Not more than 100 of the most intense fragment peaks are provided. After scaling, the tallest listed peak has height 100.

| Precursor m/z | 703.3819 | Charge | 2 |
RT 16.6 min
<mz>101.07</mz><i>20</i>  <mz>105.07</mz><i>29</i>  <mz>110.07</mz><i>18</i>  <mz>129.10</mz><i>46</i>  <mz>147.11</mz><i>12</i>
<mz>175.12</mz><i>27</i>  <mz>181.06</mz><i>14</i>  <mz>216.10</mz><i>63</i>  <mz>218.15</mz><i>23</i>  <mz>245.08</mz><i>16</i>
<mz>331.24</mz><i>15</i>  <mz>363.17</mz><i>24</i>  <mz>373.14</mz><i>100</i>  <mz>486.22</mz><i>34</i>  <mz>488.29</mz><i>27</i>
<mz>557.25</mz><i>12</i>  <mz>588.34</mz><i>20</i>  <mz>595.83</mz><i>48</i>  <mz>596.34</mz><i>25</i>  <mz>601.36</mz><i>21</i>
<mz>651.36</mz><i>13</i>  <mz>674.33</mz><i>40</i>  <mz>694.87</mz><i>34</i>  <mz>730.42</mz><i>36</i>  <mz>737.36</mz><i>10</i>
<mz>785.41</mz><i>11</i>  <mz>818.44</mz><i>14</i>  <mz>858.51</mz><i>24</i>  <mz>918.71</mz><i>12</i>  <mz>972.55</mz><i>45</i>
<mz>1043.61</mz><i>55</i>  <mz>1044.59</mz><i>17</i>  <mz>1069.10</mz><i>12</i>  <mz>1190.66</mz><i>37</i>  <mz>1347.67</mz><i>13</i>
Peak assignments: y1 +R at 175.12, y4 +ALE at 488.29, y5 +I at 601.36, y6 +E at 730.42, y7 +K at 858.51, y8 +N at 972.55, y10 +FA at 1190.66, y10++ at 595.83, b2 +SQ at 216.10, b3 +F at 363.17, p-NH3++ at 694.87, imm. Q at 101.07
Hits:
- SQFANKEIALER | 0.99
Modified residues: none | Chemical formula: C61H100N18O20 | Share of listed intensity explained: 42% | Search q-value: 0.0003 | From protein: Aminoacyl-tRNA hydrolase (C3Y92_00990, A0A4P6HXB4) | Residues: 82-93 | Stretches of unproven order: S1-Q2, A9-E11

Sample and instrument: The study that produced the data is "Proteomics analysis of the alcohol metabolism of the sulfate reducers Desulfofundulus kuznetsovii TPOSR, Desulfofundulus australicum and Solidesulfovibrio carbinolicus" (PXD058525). Sample conditions: material: cells; genotype: wild type; treatment: electron donor: ethanol; dose: 20 mM; medium: sulfate basal medium with cobalt and vitamin B12; time: mid-exponential phase. Digestion enzyme: trypsin. MS2 spectra: HCD, acquired on Orbitrap Exploris 480.